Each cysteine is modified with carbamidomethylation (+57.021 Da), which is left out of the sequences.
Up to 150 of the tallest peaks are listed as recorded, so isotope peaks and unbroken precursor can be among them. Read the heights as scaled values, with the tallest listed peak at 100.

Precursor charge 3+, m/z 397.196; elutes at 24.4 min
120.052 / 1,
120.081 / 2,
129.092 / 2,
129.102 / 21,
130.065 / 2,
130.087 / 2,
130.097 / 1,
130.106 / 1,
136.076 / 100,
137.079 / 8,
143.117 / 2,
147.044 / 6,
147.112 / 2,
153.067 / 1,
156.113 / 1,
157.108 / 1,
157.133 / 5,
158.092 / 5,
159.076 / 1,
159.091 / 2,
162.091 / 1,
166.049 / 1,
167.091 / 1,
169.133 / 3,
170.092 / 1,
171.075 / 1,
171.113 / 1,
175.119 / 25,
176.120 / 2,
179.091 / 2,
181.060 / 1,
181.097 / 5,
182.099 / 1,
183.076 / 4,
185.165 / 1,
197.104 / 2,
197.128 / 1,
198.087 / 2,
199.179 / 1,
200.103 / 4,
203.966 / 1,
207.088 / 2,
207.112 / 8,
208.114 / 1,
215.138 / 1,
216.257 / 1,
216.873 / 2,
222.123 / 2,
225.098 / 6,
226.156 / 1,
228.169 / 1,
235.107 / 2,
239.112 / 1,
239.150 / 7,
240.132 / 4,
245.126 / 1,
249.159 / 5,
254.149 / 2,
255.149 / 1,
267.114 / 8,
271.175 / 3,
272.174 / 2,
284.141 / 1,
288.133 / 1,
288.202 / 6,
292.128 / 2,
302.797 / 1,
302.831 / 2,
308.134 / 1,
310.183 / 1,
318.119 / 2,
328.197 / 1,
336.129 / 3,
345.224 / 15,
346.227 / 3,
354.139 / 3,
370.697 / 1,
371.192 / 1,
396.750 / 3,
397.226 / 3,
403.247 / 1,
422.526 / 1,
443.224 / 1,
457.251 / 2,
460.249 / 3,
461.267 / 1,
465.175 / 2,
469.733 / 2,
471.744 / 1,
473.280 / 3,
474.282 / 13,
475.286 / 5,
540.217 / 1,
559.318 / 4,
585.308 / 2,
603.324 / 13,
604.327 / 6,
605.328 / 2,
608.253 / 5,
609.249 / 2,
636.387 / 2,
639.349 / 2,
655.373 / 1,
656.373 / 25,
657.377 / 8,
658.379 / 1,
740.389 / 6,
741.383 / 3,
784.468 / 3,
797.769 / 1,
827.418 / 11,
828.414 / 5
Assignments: 175.119 is y1; 288.202 is y2; 474.282 is y3; 603.324 is y4; 740.389 is y5; 370.697 is y5^2; 827.418 is y6; 235.107 is b2; 157.108 is y1-H2O; 158.092 is y1-NH3; 271.175 is y2-NH3; 457.251 is y3-NH3; 585.308 is y4-H2O; 207.112 is a2; 197.104 is internal-SH-CO; 200.103 is internal-AQ; 207.088 is internal-SH-H2O; 225.098 is internal-SH; 336.129 is internal-SHE-H2O; 354.139 is internal-SHE; 540.217 is internal-SHEW; 136.076 is immonium Y; 159.091 is immonium W; 137.079 is immonium Y+i; 176.120 is y1+i; 208.114 is a2+i; 475.286 is y3+i; 604.327 is y4+i; 605.328 is y4+2i
Potential peptides:
* YAQSHEWIR (prob. 99%)
Modifications: none
Matched intensity: 51%
Bonds covered: 7 of 8
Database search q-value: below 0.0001
Protein's organism: Proteus mirabilis
Neutral mass: 1188.566 Da

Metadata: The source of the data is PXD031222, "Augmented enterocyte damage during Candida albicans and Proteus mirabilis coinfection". The study's record names Candida albicans and Proteus mirabilis HI4320. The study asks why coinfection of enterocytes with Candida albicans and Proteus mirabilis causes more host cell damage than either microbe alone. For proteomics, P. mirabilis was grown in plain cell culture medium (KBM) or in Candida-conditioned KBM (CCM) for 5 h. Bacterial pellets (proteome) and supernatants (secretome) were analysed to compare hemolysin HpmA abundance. Sample conditions: strain: HI4320; medium: KBM cell culture medium; treatment: none (unconditioned medium); time: 5 h. The proteins underwent trypsin digestion. Mass spectrometer: Q Exactive HF.